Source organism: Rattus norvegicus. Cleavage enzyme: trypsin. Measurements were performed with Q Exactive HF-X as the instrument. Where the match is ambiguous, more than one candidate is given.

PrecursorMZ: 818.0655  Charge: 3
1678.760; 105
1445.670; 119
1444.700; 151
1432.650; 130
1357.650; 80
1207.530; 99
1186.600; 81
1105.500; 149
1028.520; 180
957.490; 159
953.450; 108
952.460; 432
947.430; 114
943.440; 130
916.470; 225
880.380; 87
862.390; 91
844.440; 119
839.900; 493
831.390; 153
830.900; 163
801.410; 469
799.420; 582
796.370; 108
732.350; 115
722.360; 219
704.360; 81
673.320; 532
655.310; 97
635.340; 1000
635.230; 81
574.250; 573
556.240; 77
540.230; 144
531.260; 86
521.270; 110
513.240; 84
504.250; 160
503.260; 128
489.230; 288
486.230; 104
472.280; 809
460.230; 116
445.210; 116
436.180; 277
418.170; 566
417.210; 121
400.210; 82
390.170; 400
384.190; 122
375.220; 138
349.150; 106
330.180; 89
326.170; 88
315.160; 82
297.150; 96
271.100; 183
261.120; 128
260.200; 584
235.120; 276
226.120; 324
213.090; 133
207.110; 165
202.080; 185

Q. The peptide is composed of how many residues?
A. Residues: 24.

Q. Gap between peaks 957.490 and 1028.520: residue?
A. The two peaks differ by 71.030; this matches alanine (A), residue mass 71.037.

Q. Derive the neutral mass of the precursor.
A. 2451.175 Da, where the mass equals 3 times (m/z − 1.00728).

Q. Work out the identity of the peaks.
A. 260.200: y2 +LK | 375.220: y3 +D | 472.280: y4 +P | 799.420: y7 +PTE | 400.210: y7 2+ | 957.490: y9 +GT | 1028.520: y10 +A | 1186.600: y12 +SA | 1357.650: y14 +GN | 1444.700: y15 +S | 839.900: y17 2+ +PH | 952.460: y19 2+ +PQ | 349.150: b3 +FSN | 436.180: b4 +S | 830.900: y17-H2O 2+ | 831.390: y17-NH3 2+ | 943.440: y19-H2O 2+ | 418.170: b4-H2O | 531.260: b5-H2O | 207.110: a2 | 326.170: PDL internal | 460.230: PQPH internal | 540.230: PTEPD internal

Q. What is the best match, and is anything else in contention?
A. FSNSIPQPHSGNSAAGTPTEPDLK
Confidence in the match: confident

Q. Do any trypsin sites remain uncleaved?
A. The peptide contains none.

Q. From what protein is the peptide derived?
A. Nucleolar protein 1 (Nop2, D4ACW1), residues 571 to 594.

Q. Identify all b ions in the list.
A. b3 and b4.

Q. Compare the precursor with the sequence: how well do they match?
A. The error is +3.3 ppm relative to the theoretical m/z of 818.0628.